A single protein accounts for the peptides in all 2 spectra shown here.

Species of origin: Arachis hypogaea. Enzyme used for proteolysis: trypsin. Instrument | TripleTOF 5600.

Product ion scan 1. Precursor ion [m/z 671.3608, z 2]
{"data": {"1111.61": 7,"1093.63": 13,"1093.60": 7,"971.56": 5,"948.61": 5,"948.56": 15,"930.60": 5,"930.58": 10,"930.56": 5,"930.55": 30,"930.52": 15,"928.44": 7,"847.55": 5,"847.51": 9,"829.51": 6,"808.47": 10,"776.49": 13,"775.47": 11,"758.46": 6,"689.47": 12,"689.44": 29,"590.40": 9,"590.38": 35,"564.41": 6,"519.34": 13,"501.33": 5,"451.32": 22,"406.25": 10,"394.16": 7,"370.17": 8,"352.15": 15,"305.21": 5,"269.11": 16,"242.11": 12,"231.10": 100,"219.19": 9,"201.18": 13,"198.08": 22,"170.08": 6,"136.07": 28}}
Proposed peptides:
1. [iTRAQ8plex]-TLAVSATYPD	99%
Peak assignments: 136.07 (imm. Y) | 231.10 (y(2)) | 305.21 (intact tag) | 394.16 (y(3)) | 406.25 (b(1)) | 501.33 (b(2)-H2O) | 519.34 (b(2)) | 590.38 (b(3)) | 689.44 (b(4)) | 758.46 (b(5)-H2O) | 776.49 (b(5)) | 829.51 (b(6)-H2O) | 847.51 (b(6)) | 930.56 (b(7)-H2O) | 948.56 (b(7)) | 1093.63 (b(8)-H2O) | 1111.61 (b(8))

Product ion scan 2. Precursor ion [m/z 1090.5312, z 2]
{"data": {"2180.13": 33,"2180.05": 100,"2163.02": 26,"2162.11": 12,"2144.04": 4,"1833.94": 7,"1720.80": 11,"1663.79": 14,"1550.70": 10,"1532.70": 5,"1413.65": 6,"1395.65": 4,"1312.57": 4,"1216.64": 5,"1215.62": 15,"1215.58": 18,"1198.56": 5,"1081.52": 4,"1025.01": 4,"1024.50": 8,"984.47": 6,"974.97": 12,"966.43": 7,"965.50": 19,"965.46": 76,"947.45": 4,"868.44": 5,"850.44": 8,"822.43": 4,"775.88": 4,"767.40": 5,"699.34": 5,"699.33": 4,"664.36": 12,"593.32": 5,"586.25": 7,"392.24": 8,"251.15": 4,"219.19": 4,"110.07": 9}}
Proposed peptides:
1. [iTRAQ8plex]-SSNAWDPSYTHIGIDVN	99%
Peak assignments: 110.07 (imm. H) | 251.15 (internal HI) | 392.24 (b(1)) | 586.25 (internal PSYTH) | 593.32 (b(3)) | 664.36 (b(4)) | 699.34 (internal PSYTHI) | 767.40 (y(7)) | 850.44 (b(5)) | 868.44 (y(8)) | 947.45 (b(6)-H2O) | 965.46 (b(6)) | 966.43 (b(15)-NH3^2) | 974.97 (b(15)^2) | 1024.50 (b(16)^2) | 1081.52 (p-H2O^2) | 1198.56 (y(11)-NH3) | 1215.62 (y(11)) | 1395.65 (b(10)-H2O) | 1413.65 (b(10)) | 1532.70 (b(11)-H2O) | 1550.70 (b(11)) | 1663.79 (b(12)) | 1720.80 (b(13)) | 1833.94 (b(14)) | 2180.05 (p)

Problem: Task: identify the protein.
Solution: Lectin (Ahy_B09g098987, A0A444XSL0).

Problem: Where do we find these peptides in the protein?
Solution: SSNAWDPSYTHIGIDVN (154-170), TLAVSATYPD (200-209).

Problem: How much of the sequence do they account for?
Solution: 10% of the protein: 27 of 274 residues.